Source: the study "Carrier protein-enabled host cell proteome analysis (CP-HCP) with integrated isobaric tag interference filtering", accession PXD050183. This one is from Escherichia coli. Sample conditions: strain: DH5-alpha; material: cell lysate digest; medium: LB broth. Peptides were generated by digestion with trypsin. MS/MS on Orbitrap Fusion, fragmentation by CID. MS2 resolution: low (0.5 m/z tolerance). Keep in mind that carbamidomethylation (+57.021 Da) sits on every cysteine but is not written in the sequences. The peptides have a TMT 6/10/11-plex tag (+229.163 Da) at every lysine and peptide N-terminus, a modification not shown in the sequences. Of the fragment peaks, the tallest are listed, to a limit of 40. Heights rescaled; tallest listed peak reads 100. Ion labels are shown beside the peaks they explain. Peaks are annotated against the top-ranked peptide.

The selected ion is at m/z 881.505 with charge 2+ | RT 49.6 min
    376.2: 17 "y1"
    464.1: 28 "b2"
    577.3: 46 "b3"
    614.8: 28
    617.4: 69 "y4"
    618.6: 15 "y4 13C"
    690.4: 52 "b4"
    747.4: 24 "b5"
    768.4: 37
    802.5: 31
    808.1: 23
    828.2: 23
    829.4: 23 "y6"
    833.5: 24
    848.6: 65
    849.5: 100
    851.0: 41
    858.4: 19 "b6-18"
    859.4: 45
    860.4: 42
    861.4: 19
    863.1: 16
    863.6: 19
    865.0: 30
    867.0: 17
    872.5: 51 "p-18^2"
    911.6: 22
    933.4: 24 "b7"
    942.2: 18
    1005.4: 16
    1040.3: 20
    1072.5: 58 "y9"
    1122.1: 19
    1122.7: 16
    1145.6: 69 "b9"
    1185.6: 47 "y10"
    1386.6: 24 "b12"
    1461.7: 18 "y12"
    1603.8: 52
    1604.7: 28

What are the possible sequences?
AYILGEGPDGIAK
ID confidence: 90%

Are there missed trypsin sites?
No, none.

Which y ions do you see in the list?
y1, y4, y6, y9, y10 and y12.